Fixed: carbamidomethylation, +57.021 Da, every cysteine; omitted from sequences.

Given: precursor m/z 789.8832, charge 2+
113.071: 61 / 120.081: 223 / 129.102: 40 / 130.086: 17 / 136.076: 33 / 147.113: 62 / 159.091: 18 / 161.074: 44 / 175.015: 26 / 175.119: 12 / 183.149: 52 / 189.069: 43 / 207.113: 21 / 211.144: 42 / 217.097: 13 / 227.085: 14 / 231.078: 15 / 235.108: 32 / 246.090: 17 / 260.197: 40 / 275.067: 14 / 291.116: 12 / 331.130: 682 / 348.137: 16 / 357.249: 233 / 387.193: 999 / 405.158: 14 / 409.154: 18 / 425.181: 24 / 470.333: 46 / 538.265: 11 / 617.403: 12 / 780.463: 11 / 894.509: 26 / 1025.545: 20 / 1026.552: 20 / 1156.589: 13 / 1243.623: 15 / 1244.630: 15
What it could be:
  GMFSMMNYFLPLK, 99%
Mods: none
Chemical formula: C74H111N15O17S3
Precursor mass error: +4.7 ppm
Bond coverage: 11 of 12
Precursor neutral mass: 1577.752 Da
Marked peaks:
120.081 immonium F
129.102 y1-H2O
130.086 y1-NH3
136.076 immonium Y
147.113 y1
161.074 a2
189.069 b2
260.197 y2
357.249 y3
405.158 b4-H2O
409.154 int(MNY)
425.181 int(NYF)
470.333 y4
538.265 int(NYFL)
617.403 y5
780.463 y6
894.509 y7
1025.545 y8
1026.552 y8 isotope
1156.589 y9
1243.623 y10
1244.630 y10 isotope

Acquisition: Digestion: trypsin. Mass spectrometer Q Exactive, fragmentation HCD.